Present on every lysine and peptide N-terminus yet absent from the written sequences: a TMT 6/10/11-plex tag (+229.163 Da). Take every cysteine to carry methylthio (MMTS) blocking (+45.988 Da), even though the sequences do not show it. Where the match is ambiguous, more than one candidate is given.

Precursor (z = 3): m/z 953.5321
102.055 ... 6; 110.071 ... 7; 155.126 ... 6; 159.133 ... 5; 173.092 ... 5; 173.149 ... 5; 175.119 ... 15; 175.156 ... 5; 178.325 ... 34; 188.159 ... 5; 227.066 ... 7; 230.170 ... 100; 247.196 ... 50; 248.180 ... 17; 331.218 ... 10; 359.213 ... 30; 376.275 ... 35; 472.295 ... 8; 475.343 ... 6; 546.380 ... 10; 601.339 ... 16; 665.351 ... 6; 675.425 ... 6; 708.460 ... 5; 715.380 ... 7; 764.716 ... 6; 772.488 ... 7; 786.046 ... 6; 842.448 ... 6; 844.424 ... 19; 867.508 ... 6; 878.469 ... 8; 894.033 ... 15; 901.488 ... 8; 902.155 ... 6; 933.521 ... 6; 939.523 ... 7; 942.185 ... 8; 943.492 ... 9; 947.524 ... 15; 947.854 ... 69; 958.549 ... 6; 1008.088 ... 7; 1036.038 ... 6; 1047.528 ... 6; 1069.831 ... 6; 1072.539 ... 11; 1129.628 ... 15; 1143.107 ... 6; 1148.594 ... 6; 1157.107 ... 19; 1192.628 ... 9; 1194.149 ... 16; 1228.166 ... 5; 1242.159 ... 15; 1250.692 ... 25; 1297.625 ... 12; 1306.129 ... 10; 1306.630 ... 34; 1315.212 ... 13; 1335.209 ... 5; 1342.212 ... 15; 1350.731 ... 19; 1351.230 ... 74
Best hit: ELENEVENEQKRNIEAVK - confident
PTMs: only the fixed ones
Molecular formula: C114[13C]12H211N30[15N]3O41
Theoretical neutral mass: 2857.5754 Da
Mass error: -0.3 ppm
Observed mass: 2857.574 Da
Residues whose order the peaks leave open: N8-E9, K11-N13
What each peak is: cleaved tag 230.170 | parent-NH3+++ 947.854 | y1 376.275 | b1 359.213 | y17++ 1250.692 | b5 844.424 | b15++ 1157.107 | y16++ 1194.149 | b3 601.339 | y15++ 1129.628 | parent-H2O+++ 947.524 | b17++ 1242.159 | y11++ 894.033 | b7 1072.539 | y3 546.380 | a1 331.218 | b16++ 1192.628 | b6 943.492 | b2 472.295 | y13++ 1008.088 | y9++ 772.488 | b4 715.380 | imm(E) 102.055 | y2 475.343 | y12++ 958.549 | y4 675.425 | b15-NH3++ 1148.594 | b13++ 1036.038 | y8++ 708.460

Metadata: Source species: Mus musculus. The sample: strain: C57BL/6J; material: quadriceps muscle; extract: TiO2 phosphopeptide enrichment (acetyl-lysine flow-through); sex: female; mixed groups: young, aged, aged + Corylin, pooled reference. The peptides come from proteins digested with trypsin. Spectra from Orbitrap Fusion Lumos.